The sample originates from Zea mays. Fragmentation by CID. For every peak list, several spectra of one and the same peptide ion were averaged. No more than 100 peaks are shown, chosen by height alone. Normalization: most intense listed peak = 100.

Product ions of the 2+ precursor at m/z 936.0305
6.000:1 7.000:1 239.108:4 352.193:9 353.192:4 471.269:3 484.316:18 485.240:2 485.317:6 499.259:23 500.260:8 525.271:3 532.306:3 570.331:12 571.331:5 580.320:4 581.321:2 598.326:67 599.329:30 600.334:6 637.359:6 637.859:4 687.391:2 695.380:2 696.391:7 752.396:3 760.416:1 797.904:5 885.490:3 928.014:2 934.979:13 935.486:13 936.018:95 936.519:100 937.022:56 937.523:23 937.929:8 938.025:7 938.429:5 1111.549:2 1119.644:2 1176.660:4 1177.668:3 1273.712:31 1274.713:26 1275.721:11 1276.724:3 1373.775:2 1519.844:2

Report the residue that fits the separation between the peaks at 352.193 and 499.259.
Observed difference: 147.066. Matching residue: phenylalanine (F). Residue mass: 147.068.

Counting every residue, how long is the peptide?
17 residues long.

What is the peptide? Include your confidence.
THLFVPGPVNIPDPVIR (99%)

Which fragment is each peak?
b2 (239.108), b3 (352.193), b3 M+1 (353.192), a4 (471.269), y4 (484.316), y4 M+1 (485.317), b4 (499.259), b4 M+1 (500.260), a5 (570.331), a5 M+1 (571.331), b5-18 (580.320), b5-18 M+1 (581.321), b5 (598.326), b5 M+1 (599.329), b5 M+2 (600.334), y12^2 (637.359), y12^2 M+1 (637.859), b6 (695.380), y6 (696.391), b7 (752.396), y14^2 (760.416), y16^2 (885.490), precursor^2 (936.018), precursor^2 M+1 (936.519), precursor^2 M+2 (937.022), precursor^2 M+3 (937.523), y10 (1119.644), y11 (1176.660), y11 M+1 (1177.668), y12 (1273.712), y12 M+1 (1274.713), y12 M+2 (1275.721), y12 M+3 (1276.724), y14 (1519.844)

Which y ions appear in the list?
y4, y6, y10, y11, y12, y14 and y16.

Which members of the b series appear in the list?
b2, b3, b4, b5, b6 and b7.